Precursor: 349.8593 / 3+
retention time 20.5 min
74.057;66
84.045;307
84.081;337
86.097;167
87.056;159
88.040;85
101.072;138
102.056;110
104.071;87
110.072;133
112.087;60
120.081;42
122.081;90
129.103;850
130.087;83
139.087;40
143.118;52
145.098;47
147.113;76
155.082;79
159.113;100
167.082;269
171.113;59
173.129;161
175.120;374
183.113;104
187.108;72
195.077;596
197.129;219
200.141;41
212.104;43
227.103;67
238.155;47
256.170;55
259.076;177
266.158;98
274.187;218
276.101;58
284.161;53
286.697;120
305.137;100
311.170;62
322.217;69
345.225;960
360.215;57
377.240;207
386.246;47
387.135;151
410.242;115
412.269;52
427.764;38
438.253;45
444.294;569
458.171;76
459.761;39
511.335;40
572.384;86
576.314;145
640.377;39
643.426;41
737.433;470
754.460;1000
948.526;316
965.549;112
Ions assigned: imm. E-H2O = 84.045; imm. K-NH3 = 84.081; imm. Q = 101.072; a1 = 102.056; imm. R-NH3 = 112.087; y1 = 175.120; b2-H2O = 259.076; y2 = 274.187; y5++ = 286.697; y6++ = 322.217; y3 = 345.225; y7++ = 386.246; b3-H2O = 387.135; y8-CH4SO++ = 427.764; y4 = 444.294; b4-H2O = 458.171; y8++ = 459.761; y5 = 572.384; y6 = 643.426; y7-NH3 = 754.460
Suggested sequence: EM(+15.99)QAKVAVR
Assignment confidence: 0.99
Elemental formula: C43H78N14O14S
Calculated monoisotopic mass: 1046.5543 Da
Mass error: +1.7 ppm
Share of listed intensity explained: 46%
Cleavages seen: 8 of 8
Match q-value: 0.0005
Taxon: Homo sapiens
Neutral mass: 1046.556 Da
Order not shown by the fragments: none

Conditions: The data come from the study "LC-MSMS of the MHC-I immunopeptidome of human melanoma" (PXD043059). Organism(s): Homo sapiens. Experimental condition: extract: MHC class I immunoprecipitated peptides. Digestion enzyme: none used. MS instrument: orbitrap.